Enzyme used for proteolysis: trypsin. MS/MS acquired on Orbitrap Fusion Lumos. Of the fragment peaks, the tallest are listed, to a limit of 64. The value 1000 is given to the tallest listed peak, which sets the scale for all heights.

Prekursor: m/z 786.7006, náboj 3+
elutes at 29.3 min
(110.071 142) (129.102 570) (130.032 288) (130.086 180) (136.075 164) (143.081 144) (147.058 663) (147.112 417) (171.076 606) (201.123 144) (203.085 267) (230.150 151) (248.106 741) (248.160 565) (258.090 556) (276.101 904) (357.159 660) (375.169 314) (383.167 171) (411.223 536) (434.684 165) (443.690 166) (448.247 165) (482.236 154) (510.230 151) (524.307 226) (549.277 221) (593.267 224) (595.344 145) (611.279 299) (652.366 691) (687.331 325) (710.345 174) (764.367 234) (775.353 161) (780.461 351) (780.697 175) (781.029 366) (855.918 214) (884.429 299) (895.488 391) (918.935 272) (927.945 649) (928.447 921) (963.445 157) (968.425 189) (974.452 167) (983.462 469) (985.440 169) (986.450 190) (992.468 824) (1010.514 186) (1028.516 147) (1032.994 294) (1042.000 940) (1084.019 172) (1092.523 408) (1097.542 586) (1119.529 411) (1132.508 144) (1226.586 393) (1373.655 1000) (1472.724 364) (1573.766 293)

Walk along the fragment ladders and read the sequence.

Precursor at m/z 786.7006 and 3+, hence neutral mass 2357.080 Da.

The y ions, taken from the C-terminus, build up from water plus a proton (19.018):
y1 147.112: +128.094 = K
y2 248.160: +101.048 = T
y3 411.223: +163.063 = Y
y4 524.307: +113.084 = L/I
y5 595.344: +71.037 = A
y6 652.366: +57.022 = G
y7 780.461: +128.095 = K
y8 895.488: +115.027 = D
y9 1010.514: +115.026 = D
y10 1097.542: +87.028 = S
y11 1226.586: +129.044 = E
y12 1373.655: +147.069 = F
y13 1472.724: +99.069 = V
y14 1573.766: +101.042 = T
Last y ion to whole peptide (MH+): 784.32 = a gap, not read here

b ladder, read from the N-terminal end, beginning with a proton (1.007):
b2 276.101: +275.094 = possibly M(+15.99) + Q (order not shown)
b3 375.169: +99.068 = V
b? 985.440: +610.271 = a gap, not read here
b? 1132.508: +147.068 = F

The complement of y 1573.766 lies 410.16 from b 375.169: a gap, not read here

These steps get as far as [275.094]V[410.16]TVFESDDKGALYTK, leaving the gaps open. L stands for leucine or isoleucine, which have the same mass.

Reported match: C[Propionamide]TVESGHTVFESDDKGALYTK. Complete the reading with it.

C[Propionamide]T accounts for the 275.094 gap (calc. 275.094).
ESGH accounts for the 410.16 gap (calc. 410.155).
Peptide mass: 2357.085 Da (calculated).

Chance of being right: 0.90
Peaks accounted for: 1373.655: y(12), 1042.000: y(19)^2, 928.447: y(17)^2 isotope, 276.101: b(2), 992.468: y(18)^2, 248.106: a(2), 652.366: y(6), 147.058: a(1), 357.159: b(3)-H2O, 927.945: y(17)^2, 1097.542: y(10), 129.102: y(1)-H2O, 248.160: y(2), 258.090: b(2)-H2O, 411.223: y(3), 983.462: y(18)-H2O^2, 147.112: y(1), 1092.523: y(20)^2, 1226.586: y(11), 895.488: y(8), 781.029: precursor-NH3^3, 1472.724: y(13), 780.461: y(7), 687.331: y(12)^2, 375.169: b(3), 884.429: y(16)^2, 1032.994: y(19)-H2O^2, 1573.766: y(14), 918.935: y(17)-H2O^2, 524.307: y(4), 549.277: y(10)^2, 855.918: y(15)^2, 986.450: b(9) isotope, 1010.514: y(9), 130.086: y(1)-NH3, 780.697: precursor-H2O^3, 1084.019: y(20)-NH3^2, 383.167: int. SGHT, 985.440: b(9), 443.690: b(8)^2, 434.684: b(8)-H2O^2, 448.247: y(8)^2, 136.075: Y immonium, 230.150: y(2)-H2O, 595.344: y(5), 201.123: int. TV, 1132.508: b(10), 110.071: H immonium